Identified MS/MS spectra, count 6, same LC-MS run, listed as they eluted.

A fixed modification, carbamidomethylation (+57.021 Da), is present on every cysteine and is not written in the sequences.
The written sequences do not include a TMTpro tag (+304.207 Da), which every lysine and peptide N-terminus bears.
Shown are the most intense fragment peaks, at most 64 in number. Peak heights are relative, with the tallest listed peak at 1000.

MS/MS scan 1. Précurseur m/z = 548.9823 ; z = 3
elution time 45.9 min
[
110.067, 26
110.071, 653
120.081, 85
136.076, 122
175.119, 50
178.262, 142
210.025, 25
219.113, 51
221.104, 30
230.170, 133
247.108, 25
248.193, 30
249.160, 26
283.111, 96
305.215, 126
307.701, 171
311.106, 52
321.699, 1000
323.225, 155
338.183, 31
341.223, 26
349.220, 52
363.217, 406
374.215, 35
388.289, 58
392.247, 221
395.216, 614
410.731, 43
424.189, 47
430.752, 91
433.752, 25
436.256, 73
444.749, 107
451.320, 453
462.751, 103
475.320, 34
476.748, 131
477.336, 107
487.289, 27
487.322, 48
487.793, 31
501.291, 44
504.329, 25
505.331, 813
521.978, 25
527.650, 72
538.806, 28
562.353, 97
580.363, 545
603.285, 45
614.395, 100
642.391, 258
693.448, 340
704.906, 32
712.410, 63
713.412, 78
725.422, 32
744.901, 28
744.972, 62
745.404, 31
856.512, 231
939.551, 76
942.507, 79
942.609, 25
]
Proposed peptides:
#1 SLHM(ox)YLEK, 0.99
Elemental formula: C62[13C]14H123N13[15N]4O20S; Matched intensity: 70%; Bond coverage: 7 of 7; Protein's organism: Mus musculus
Labelled peaks:
y1	451.320
y2	580.363
y3	693.448
y4	856.512
b1	392.247
b2	505.331
b3	642.391
b3^2+	321.699
b4^2+	395.216
b5^2+	476.748
y2-H2O	562.353
y5-CH4SO	939.551
b2-H2O	487.322
a2	477.336
a3	614.395
prec-CH4SO^3+	527.650
internal M(ox)Y-CO	283.111
internal M(ox)Y	311.106
internal M(ox)YL	424.189
imm(H)	110.071
imm(Y)	136.076
cleaved tag	305.215

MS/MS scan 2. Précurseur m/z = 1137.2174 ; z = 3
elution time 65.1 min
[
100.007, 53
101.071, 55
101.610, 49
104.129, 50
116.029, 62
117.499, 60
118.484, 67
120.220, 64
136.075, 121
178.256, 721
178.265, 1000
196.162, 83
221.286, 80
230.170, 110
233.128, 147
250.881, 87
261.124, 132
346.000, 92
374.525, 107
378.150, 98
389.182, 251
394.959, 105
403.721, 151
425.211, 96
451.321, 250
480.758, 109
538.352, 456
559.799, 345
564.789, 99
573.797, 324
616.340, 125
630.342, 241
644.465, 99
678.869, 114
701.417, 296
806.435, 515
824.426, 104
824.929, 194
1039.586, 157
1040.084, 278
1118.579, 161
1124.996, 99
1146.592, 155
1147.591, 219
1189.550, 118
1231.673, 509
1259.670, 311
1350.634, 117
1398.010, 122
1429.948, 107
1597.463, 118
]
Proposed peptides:
#1 TREDGPWIPYQYYSGSCENTYSK, 0.90
Elemental formula: C140[13C]14H223N33[15N]4O48S; Matched intensity: 47%; Bond coverage: 9 of 22; Protein's organism: Mus musculus
Labelled peaks:
y1	451.321
y2	538.352
y3	701.417
b4	806.435
b4^2+	403.721
b6^2+	480.758
b7	1146.592
b7^2+	573.797
b8	1259.670
b8^2+	630.342
b9^2+	678.869
b11^2+	824.426
b7-H2O^2+	564.789
a8	1231.673
internal PYQ	389.182
imm(Q)	101.071
imm(Y)	136.075
b11^2+ M+1	824.929
b7 M+1	1147.591

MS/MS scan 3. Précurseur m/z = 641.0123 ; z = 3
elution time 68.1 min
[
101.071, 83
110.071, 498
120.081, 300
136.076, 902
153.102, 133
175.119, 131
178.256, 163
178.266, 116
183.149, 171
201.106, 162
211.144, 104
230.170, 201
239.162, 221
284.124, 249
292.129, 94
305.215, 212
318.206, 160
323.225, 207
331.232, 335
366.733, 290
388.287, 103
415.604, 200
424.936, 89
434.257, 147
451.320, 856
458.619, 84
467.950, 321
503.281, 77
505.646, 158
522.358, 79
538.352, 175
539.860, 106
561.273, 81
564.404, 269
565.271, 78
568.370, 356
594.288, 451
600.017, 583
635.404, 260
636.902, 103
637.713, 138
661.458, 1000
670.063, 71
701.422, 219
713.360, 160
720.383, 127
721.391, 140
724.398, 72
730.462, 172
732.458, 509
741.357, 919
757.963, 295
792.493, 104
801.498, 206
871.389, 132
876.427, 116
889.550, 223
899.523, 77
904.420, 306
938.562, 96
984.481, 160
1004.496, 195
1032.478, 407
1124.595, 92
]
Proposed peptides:
#1 ECFYQPMPLK, 0.99
Elemental formula: C76[13C]14H139N15[15N]4O22S2; Matched intensity: 47%; Bond coverage: 9 of 9; Protein's organism: Mus musculus
Labelled peaks:
y1	451.320
y2	564.404
y3	661.458
y3^2+	331.232
y4	792.493
y5	889.550
b1	434.257
b2	594.288
b3	741.357
b4	904.420
b5	1032.478
a3	713.360
a4	876.427
internal PL-CO	183.149
internal PL	211.144
internal YQ	292.129
imm(Q)	101.071
imm(F)	120.081
imm(Y)	136.076
cleaved tag	305.215

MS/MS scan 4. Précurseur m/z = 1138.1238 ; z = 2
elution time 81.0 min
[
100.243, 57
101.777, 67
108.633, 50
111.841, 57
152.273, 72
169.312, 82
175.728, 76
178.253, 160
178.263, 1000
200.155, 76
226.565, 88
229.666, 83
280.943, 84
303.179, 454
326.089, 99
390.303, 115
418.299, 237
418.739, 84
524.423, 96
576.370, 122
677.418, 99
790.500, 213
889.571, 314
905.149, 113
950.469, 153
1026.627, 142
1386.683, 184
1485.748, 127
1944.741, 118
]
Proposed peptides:
#1 LASTLVHLGEYQAAVDGAR, 0.90
Elemental formula: C94[13C]7H164N26[15N]2O31; Matched intensity: 47%; Bond coverage: 8 of 18
Labelled peaks:
y3	303.179
y9	950.469
y13	1386.683
y14	1485.748
b1	418.299
b3	576.370
b4	677.418
b5	790.500
b6	889.571
b7	1026.627
a1	390.303

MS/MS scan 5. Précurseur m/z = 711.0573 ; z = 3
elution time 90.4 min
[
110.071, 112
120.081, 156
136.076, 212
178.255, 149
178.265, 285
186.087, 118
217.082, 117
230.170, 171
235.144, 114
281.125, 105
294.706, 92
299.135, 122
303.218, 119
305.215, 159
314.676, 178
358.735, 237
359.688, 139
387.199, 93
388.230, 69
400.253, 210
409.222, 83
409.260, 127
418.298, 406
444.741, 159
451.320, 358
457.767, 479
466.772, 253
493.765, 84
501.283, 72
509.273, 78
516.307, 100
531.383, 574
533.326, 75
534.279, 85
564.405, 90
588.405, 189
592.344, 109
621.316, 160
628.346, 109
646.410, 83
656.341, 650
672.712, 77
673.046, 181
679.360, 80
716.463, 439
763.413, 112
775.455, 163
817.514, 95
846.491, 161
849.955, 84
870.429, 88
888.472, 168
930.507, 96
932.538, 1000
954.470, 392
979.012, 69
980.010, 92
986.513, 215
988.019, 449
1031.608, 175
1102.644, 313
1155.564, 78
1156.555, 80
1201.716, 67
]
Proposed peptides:
#1 EVLEALGEVMVNRPRD, 0.90
Elemental formula: C85[13C]7H156N24[15N]2O29S; Matched intensity: 10%; Bond coverage: 6 of 15; Protein's organism: Mus musculus
Labelled peaks:
y3	387.199
y8	986.513
y8^2+	493.765
b2	533.326
b3	646.410
b4	775.455
b5	846.491
y7-NH3	870.429
y10-NH3	1155.564
cleaved tag	305.215

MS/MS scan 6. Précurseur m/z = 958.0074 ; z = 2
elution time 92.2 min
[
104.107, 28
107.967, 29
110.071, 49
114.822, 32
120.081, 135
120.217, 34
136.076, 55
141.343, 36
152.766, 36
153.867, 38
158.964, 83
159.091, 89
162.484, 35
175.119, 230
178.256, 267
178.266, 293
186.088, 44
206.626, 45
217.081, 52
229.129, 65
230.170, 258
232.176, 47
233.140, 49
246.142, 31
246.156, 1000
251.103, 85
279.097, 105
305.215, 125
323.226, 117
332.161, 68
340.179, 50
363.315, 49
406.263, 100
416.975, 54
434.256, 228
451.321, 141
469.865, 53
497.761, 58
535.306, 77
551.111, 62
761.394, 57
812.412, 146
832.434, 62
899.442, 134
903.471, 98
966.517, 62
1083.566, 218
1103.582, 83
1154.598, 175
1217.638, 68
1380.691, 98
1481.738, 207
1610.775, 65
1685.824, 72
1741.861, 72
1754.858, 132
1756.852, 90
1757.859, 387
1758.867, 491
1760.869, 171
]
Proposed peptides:
#1 ETYNSLAAWLTDAR, 0.90
Elemental formula: C79[13C]7H132N20[15N]2O27; Matched intensity: 46%; Bond coverage: 10 of 13; Protein's organism: Mus musculus
Labelled peaks:
y1	175.119
y2	246.156
y6	761.394
y7	832.434
y8	903.471
y10	1103.582
y11	1217.638
y12	1380.691
y13	1481.738
b1	434.256
b2	535.306
b4	812.412
b5	899.442
b7	1083.566
b8	1154.598
y2-NH3	229.129
a1	406.263
internal TD	217.081
imm(Y)	136.076
imm(W)	159.091
cleaved tag	305.215

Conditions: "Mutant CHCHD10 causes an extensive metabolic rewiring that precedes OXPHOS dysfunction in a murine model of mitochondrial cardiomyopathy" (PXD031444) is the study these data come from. Material from Mus musculus was analysed. The digestion used trypsin. Peptides were fragmented with HCD and the spectra were recorded on Orbitrap Fusion Lumos.